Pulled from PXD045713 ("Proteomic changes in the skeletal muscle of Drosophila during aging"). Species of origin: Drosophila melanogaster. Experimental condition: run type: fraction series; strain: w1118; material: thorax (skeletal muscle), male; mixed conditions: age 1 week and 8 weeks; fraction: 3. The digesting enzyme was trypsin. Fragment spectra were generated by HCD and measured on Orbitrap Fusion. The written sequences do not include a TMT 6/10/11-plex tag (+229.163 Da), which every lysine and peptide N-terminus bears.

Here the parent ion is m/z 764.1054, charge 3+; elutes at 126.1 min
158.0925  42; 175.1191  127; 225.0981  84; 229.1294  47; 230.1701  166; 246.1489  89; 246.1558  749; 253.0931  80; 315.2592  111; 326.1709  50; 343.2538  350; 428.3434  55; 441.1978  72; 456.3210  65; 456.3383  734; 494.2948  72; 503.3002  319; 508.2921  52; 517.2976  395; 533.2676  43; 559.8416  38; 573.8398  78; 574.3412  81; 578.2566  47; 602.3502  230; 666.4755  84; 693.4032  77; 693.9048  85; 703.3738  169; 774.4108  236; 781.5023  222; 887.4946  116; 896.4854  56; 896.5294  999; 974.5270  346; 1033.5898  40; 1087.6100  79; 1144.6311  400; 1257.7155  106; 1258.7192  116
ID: IIPIDDHLGISIAGLTADAR, 99%
Monoisotopic mass: 2289.2895 Da | Precursor mass error: +2.1 ppm | Matched intensity: 91% | Taxon: Drosophila melanogaster | Precursor neutral mass: 2289.294 Da | Order not fixed by the main ion series: P3-I4, G14-L15, T16-D18
Interpreted peaks: 175.12 [y1]; 246.16 [y2]; 533.27 [y5]; 703.37 [y7]; 774.41 [y8]; 887.49 [y9]; 974.53 [y10]; 1087.61 [y11]; 1144.63 [y12]; 1257.72 [y13]; 343.25 [b1]; 456.34 [b2]; 666.48 [b4]; 781.50 [b5]; 896.53 [b6]; 1033.59 [b7]; 517.30 [b7^2]; 573.84 [b8^2]; 602.35 [b9^2]; 158.09 [y1-17]; 229.13 [y2-17]; 508.29 [b7-18^2]; 693.40 [b11-18^2]; 315.26 [a1]; 428.34 [a2]; 225.10 [internal-DH-28]; 253.09 [internal-DH]; 326.17 [internal-PID]; 441.20 [internal-PIDD]; 578.26 [internal-PIDDH]; 230.17 [intact tag]; 574.34 [b8^2 13C]; 693.90 [b11-18^2 13C]; 1258.72 [y13 13C]